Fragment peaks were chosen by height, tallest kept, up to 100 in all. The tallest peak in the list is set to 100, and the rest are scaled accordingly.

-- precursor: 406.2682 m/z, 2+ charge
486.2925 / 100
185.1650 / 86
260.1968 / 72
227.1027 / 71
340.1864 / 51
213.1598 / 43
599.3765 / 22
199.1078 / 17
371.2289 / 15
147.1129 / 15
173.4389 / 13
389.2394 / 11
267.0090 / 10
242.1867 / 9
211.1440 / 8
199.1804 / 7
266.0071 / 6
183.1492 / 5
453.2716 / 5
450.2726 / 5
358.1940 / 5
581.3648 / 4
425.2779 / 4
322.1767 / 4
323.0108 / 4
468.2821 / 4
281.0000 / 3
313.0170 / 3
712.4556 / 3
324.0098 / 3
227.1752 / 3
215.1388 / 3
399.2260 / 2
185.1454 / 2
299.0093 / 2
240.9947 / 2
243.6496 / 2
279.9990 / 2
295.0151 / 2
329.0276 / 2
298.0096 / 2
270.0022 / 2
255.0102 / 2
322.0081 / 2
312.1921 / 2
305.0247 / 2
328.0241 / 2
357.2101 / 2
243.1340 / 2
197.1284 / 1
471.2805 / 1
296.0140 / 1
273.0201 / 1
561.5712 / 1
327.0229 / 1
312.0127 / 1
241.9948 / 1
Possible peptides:
  VLIPELK: almost certain, 99%
Modifications: none
Elemental formula: C39H70N8O10
Monoisotopic mass: 810.5215 Da
Mass error: +0.4 ppm
Source protein: Carbon monoxide dehydrogenase (cooS1, Q189R4)
Residues: 390-396
Neutral mass: 810.522 Da
Marked peaks: 147.1129 y1 | 260.1968 y2 | 389.2394 y3 | 486.2925 y4 | 243.6496 y4++ | 599.3765 y5 | 712.4556 y6 | 213.1598 b2 | 242.1867 y2-H2O | 371.2289 y3-H2O | 468.2821 y4-H2O | 581.3648 y5-H2O | 185.1650 a2 | 183.1492 int(IP-CO) | 199.1078 int(PE-CO) | 199.1804 int(LI-CO) | 211.1440 int(IP) | 215.1388 int(EL-CO) | 227.1027 int(PE) | 227.1752 int(LI) | 243.1340 int(EL) | 322.1767 int(IPE-H2O) | 340.1864 int(IPE) | 453.2716 int(LIPE)

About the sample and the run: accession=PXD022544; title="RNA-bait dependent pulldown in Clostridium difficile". The sample is from Clostridioides difficile 630. Sample details: strain: 630; material: cell lysate; extract: RNA-bait pull-down eluate (streptavidin beads). Digestion of the proteins employed trypsin. Recorded with HCD fragmentation (instrument: Orbitrap Fusion).